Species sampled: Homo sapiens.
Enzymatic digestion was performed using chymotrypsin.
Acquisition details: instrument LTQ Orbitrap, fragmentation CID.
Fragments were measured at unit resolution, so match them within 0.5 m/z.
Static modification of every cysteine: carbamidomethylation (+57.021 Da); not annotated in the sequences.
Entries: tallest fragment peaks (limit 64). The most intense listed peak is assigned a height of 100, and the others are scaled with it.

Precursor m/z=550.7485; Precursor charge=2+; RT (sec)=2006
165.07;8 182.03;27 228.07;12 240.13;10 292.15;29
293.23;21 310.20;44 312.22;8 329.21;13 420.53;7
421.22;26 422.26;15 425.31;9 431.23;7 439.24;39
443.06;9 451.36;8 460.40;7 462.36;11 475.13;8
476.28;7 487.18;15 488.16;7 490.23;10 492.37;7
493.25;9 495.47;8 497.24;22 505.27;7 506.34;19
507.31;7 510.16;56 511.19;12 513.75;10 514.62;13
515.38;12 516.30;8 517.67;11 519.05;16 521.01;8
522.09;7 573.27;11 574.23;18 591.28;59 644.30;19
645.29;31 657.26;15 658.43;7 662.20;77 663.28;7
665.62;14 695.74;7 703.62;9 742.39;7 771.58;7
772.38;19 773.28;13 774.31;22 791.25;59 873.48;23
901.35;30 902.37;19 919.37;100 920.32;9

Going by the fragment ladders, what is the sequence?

The neutral mass is 1099.482 Da for the 2+ precursor at m/z 550.7485.

y ions: C-terminus first, starting mass water plus a proton (19.018):
y1 182.03: +163.01 = Y
y2 310.20: +128.17 = K/Q
y3 439.24: +129.04 = E
y4 510.16: +70.92 = A
y5 657.26: +147.10 = F
y6 772.38: +115.12 = D
y7 873.48: +101.10 = T
The last y ion falls 227.01 short of MH+, which corresponds to maybe A + R, or K/Q + V, or L/I + N; order not shown

b fragments, read from the N-terminus, starting with one proton (1.007):
b2 228.07: +227.06 = maybe A + R, or K/Q + V, or L/I + N; order not shown
b3 329.21: +101.14 = T
b5 591.28: +262.07 = maybe D + F, or D + M(+15.99), or M + M, or V + Y; order not shown
b6 662.20: +70.92 = A
b7 791.25: +129.05 = E
b8 919.37: +128.12 = K/Q
Taking water and the last b ion from MH+ leaves 163.11 = Y

Result: [227.06 Da]TDFAE(K/Q)Y, incomplete where a mass is shown.

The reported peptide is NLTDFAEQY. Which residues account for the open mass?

227.06 = NL (calculated 227.127)
Its calculated mass is 1099.482 Da, and the precursor gives 1099.482.

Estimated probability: 0.99
Fragment matches: y1 182.03 | y2 310.20 | y3 439.24 | y4 510.16 | y5 657.26 | y6 772.38 | y7 873.48 | b2 228.07 | b3 329.21 | b5 591.28 | b6 662.20 | b7 791.25 | b8 919.37 | y1-NH3 165.07 | y2-H2O 292.15 | y3-H2O 421.22 | y4-H2O 492.37 | b3-NH3 312.22 | b5-H2O 573.27 | b5-NH3 574.23 | b6-H2O 644.30 | b6-NH3 645.29 | b7-NH3 774.31 | b8-H2O 901.35 | y4 13C 511.19 | y5 13C 658.43 | b6 13C 663.28 | b8 13C 920.32